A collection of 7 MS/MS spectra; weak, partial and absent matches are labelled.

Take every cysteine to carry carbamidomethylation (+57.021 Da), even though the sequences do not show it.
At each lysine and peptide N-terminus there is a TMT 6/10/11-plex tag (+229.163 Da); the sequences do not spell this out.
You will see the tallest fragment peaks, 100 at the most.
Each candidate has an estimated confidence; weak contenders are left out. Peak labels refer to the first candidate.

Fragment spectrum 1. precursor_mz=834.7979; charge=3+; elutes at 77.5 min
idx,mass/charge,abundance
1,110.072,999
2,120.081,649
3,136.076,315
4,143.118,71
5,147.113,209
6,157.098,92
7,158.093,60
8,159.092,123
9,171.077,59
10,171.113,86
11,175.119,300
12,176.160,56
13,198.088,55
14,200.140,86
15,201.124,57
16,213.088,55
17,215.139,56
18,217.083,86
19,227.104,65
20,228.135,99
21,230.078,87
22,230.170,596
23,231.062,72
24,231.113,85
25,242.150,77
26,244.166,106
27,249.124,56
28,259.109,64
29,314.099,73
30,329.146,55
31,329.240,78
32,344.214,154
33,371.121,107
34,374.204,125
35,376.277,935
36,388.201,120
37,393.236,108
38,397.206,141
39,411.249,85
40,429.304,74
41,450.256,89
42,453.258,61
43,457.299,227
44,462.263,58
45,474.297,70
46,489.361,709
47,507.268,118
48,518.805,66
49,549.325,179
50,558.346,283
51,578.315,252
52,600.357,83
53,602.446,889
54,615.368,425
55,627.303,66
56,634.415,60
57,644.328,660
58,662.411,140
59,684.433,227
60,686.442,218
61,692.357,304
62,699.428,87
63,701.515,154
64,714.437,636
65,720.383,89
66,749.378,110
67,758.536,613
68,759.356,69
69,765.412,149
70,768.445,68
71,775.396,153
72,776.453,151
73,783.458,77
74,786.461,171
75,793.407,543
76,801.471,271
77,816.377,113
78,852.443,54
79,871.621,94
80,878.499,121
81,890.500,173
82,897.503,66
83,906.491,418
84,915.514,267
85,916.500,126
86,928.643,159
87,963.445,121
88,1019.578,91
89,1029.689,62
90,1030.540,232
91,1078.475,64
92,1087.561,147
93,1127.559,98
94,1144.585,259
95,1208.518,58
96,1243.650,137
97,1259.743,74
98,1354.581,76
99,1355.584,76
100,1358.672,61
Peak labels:
y1 +K	376.277
y2 +I	489.361
y3 +L	602.446
y4 +V	701.515
y5 +G	758.536
y6 +L	871.621
y7 +G	928.643
y8 +T	1029.689
y10 +DD	1259.743
b1 +N	344.214
b2 +I	457.299
b3 +T	558.346
b4 +G	615.368
b5 +V	714.437
b6 +S	801.471
b7 +N	915.514
b8 +N[Deamidated]	1030.540
b9 +G	1087.561
b10 +G	1144.585
b11 +V	1243.650
b12 +D	1358.672
b6-H2O	783.458
b7-H2O	897.503
b10-NH3	1127.559
a2	429.304
a5	686.442
int. GLG	228.135
int. N[Deamidated]GG	230.078
int. N[Deamidated]GGV	329.146
intact tag	230.170
Hits:
* NITGVSNN[Deamidated]GGVDDTGLGVLIK (confident)
PTMs: deamidation on N8; Error: -1.0 ppm

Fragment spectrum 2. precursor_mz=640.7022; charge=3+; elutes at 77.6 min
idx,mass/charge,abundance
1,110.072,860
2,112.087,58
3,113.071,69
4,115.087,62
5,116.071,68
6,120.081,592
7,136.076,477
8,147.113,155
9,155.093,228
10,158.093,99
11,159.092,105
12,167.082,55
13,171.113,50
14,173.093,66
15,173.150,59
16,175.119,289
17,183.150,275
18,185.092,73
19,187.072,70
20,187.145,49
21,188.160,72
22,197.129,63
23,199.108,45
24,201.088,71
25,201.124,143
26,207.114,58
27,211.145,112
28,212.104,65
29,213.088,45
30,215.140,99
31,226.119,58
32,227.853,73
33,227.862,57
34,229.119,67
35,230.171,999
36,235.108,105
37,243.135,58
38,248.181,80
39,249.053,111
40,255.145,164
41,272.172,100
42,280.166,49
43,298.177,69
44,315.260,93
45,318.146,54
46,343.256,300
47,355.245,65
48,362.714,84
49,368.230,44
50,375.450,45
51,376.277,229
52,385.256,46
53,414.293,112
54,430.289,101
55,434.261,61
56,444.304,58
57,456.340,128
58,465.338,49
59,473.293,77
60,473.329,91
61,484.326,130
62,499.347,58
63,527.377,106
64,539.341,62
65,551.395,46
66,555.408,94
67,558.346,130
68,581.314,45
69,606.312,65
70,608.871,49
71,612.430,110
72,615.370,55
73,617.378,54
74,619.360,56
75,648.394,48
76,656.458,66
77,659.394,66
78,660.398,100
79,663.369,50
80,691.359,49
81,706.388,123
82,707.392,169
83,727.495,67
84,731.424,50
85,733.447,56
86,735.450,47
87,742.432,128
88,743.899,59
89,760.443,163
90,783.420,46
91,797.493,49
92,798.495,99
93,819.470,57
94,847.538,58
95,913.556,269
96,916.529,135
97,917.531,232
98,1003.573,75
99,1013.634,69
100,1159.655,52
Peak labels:
y1 +R	175.119
y2 +P	272.172
y5 +FTV	619.360
y6 +S	706.388
y7 +L	819.470
y8 +P	916.529
b1 +L	343.256
b2 +T	444.304
b3 +N	558.346
b4 +T	659.394
b5 +T	760.443
y1-NH3	158.093
y2-NH3	255.145
b5-H2O	742.432
a1	315.260
int. PLS-H2O	280.166
int. PLS	298.177
immonium R-NH3	112.087
immonium F	120.081
intact tag	230.171
b4 isotope	660.398
y6 isotope	707.392
y8 isotope	917.531
Hits:
* LTNTTIEPLSFTVPR at M+2 (confident)
PTMs: only the fixed ones

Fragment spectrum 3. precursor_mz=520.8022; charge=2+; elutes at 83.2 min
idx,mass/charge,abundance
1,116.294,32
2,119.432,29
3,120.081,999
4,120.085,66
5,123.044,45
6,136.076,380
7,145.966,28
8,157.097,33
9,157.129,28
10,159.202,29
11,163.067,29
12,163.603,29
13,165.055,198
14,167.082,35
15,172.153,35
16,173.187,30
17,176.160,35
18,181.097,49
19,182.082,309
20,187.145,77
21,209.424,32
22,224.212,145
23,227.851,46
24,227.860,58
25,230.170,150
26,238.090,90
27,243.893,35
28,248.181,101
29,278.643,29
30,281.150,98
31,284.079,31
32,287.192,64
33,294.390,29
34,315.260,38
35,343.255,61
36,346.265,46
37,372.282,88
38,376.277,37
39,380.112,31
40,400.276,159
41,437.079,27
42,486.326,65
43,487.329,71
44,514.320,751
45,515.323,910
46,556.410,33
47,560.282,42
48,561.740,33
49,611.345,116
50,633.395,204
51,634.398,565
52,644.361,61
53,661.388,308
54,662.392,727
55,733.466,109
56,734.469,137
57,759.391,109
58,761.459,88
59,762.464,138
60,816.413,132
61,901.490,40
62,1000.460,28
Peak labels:
y1 +Y	182.082
y2 +V	281.150
b1 +G	287.192
b2 +I	400.276
b3 +N	514.320
b4 +F	661.388
b4-NH3	644.361
a2	372.282
a3	486.326
a4	633.395
immonium F	120.081
immonium Y	136.076
intact tag	230.170
Hits:
* GINFVVY (confident)
PTMs: only the fixed ones; Error: -0.6 ppm

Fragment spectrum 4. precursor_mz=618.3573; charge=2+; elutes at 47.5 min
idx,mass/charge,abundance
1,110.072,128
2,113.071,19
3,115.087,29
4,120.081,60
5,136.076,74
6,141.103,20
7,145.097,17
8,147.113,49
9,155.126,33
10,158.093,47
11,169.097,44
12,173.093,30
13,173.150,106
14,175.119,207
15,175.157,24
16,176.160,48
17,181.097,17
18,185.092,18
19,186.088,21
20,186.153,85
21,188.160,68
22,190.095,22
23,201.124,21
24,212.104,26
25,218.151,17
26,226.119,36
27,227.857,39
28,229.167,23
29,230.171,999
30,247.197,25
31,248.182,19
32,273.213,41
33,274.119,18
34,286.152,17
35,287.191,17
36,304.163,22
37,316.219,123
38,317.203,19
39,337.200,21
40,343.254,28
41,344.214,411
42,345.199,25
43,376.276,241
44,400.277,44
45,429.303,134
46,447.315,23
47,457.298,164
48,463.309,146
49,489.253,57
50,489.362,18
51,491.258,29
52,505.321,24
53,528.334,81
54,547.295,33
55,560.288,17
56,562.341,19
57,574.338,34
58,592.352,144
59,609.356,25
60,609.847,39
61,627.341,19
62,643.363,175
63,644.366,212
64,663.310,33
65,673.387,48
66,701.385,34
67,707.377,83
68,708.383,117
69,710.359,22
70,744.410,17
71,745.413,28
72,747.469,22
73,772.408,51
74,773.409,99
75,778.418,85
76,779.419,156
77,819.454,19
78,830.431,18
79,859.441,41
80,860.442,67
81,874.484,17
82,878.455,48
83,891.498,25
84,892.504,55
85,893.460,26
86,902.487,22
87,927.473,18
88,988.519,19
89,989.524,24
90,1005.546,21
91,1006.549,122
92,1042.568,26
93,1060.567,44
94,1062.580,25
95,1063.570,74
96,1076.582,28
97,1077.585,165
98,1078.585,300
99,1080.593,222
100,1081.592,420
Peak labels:
y1 +K	376.276
y2 +S	463.309
y3 +E	592.352
y4 +D	707.377
y5 +A	778.418
y6 +I	891.498
b1 +N	344.214
b2 +I	457.298
b3 +A	528.334
b4 +D	643.363
b5 +E	772.408
b6 +S	859.441
y3-H2O	574.338
a1	316.219
a2	429.303
a5	744.410
intact tag	230.171
b4 isotope	644.366
y4 isotope	708.383
a5 isotope	745.413
b5 isotope	773.409
y5 isotope	779.419
b6 isotope	860.442
y6 isotope	892.504
Hits:
* NIADESK at M+1 (confident)
PTMs: only the fixed ones

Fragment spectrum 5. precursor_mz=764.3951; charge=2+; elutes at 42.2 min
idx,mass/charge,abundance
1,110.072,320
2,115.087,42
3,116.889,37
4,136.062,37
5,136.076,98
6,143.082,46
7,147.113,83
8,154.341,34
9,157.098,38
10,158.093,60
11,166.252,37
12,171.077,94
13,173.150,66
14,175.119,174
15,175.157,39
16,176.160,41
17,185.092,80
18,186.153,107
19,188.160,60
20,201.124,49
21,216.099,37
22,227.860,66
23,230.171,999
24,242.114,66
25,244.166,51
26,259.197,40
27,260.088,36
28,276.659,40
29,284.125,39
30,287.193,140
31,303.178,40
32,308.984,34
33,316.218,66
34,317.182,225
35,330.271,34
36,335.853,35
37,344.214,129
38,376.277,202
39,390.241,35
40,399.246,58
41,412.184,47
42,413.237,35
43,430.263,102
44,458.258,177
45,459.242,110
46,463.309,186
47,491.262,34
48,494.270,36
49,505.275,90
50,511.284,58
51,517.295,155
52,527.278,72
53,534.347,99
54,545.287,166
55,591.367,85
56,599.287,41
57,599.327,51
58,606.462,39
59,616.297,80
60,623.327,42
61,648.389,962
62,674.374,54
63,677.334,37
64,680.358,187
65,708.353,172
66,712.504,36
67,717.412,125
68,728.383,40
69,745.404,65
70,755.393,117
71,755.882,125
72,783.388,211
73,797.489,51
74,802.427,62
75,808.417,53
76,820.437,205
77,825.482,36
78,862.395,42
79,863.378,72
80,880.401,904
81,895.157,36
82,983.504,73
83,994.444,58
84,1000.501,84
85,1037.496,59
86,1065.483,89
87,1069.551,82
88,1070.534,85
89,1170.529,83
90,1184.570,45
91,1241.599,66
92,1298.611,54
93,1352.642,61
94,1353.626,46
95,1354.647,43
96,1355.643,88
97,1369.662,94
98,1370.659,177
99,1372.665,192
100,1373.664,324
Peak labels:
y1 +K	376.277
y2 +S	463.309
y3 +A	534.347
y4 +G	591.367
y5 +G	648.389
y7 +GN[Deamidated]	820.437
y8 +Y	983.504
y9 +S	1070.534
y10 +N	1184.570
y11 +G	1241.599
b1 +G	287.193
b2 +G	344.214
b3 +N	458.258
b4 +S	545.287
b5 +Y	708.353
b7 +GN[Deamidated]	880.401
b9 +GG	994.444
b10 +A	1065.483
y6-H2O	745.404
y7-H2O	802.427
b4-H2O	527.278
b7-H2O	862.395
b7-NH3	863.378
a1	259.197
a2	316.218
a3	430.263
a4	517.295
a5	680.358
prec-H2O^2	755.393
prec-NH3^2	755.882
int. GAS	216.099
immonium Y	136.076
intact tag	230.171
Hits:
* GGNSYGN[Deamidated]GGASK (confident)
PTMs: deamidation on N7; Error: +1.7 ppm

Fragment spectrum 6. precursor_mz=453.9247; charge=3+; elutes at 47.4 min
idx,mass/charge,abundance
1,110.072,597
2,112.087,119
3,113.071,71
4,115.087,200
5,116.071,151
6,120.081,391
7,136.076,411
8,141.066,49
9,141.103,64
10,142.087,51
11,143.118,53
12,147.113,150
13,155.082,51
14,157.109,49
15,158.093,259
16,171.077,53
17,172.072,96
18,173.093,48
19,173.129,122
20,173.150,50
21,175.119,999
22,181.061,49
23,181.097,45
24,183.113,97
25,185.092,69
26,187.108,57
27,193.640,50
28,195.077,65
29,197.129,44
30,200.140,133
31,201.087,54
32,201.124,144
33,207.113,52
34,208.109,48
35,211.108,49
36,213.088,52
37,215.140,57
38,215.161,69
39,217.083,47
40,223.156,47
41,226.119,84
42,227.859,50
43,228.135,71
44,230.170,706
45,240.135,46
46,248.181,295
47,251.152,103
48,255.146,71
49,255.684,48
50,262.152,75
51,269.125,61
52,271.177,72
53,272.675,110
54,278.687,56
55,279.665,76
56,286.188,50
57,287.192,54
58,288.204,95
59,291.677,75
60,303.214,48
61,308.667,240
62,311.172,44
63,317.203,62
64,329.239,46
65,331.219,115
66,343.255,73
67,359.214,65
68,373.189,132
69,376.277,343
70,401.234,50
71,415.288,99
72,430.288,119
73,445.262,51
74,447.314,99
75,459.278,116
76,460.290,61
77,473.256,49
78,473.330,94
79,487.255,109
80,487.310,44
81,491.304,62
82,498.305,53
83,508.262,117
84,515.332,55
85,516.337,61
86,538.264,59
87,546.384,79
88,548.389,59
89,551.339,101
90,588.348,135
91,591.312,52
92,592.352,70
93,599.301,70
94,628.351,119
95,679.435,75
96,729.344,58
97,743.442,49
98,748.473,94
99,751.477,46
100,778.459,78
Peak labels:
y1 +R	175.119
y2 +I	288.204
y4 +QV	515.332
y6 +EV	743.442
y8^2 +DD	487.255
b1^2 +R	193.640
b2^2 +D	251.152
b3^2 +D	308.667
b4^2 +E	373.189
y1-H2O	157.109
y1-NH3	158.093
y2-NH3	271.177
y4-NH3	498.305
b3-NH3	599.301
immonium R-NH3	112.087
intact tag	230.170
y4 isotope	516.337
Hits:
* RDDEVQVIR at M+1 (confident)
PTMs: only the fixed ones

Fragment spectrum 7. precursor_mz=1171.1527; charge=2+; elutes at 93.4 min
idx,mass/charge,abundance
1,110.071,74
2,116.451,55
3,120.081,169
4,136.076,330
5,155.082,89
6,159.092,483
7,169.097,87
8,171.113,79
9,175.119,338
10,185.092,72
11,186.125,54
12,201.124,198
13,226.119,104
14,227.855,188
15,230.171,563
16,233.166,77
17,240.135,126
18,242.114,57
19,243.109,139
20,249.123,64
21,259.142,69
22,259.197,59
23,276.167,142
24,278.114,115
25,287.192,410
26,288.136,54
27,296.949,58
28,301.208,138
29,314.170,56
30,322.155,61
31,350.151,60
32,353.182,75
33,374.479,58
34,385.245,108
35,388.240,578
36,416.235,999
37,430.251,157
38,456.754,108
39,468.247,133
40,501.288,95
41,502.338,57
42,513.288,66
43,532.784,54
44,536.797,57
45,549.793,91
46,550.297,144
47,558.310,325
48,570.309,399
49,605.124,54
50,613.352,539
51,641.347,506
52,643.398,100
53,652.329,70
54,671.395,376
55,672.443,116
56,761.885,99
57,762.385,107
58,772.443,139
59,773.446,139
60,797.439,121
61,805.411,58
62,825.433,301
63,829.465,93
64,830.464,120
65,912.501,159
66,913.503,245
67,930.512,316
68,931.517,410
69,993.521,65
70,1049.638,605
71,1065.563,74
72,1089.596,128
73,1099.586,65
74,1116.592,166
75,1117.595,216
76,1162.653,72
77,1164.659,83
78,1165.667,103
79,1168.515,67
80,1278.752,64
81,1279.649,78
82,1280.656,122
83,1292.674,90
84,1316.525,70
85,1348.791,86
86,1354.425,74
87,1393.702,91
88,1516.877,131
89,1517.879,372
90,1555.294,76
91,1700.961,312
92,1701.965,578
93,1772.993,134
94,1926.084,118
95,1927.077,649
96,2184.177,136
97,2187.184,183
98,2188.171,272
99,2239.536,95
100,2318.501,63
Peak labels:
y1 +R	175.119
y2 +T	276.167
y4 +LI	502.338
y6 +GI	672.443
y9 +YLT	1049.638
y10 +D	1164.659
y12 +AL	1348.791
y14 +PA	1516.877
y16 +P[Oxidation]A	1700.961
y19 +PGA	1926.084
b1 +G	287.192
b2 +E	416.235
b3 +P	513.288
b4 +G	570.309
b5 +A	641.347
b7 +P[Oxidation]A	825.433
b9 +PA	993.521
b12 +ALD	1292.674
y2-NH3	259.142
a1	259.197
a2	388.240
a5	613.352
a7	797.439
int. PGA	226.119
int. APA	240.135
int. GAP[Oxidation]	242.114
int. AP[Oxidation]AP	353.182
int. LTGI	385.245
int. PAALD	468.247
immonium Y	136.076
intact tag	230.171
y10 isotope	1165.667
y16 isotope	1701.965
Hits:
* GEPGAP[Oxidation]APAALDYLTGILITR (likely)

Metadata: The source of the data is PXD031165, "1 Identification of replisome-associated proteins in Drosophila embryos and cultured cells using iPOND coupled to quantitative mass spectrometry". Species: Drosophila melanogaster. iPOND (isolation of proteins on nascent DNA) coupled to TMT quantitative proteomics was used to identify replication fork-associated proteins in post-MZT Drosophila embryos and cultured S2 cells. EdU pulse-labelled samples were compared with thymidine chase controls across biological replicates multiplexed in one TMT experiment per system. Experimental condition: extract: iPOND streptavidin pull-down of EdU-labelled nascent chromatin; multiplexed conditions: EdU pulse and thymidine chase replicates. Proteolysis was carried out with trypsin. Fragmentation method: HCD.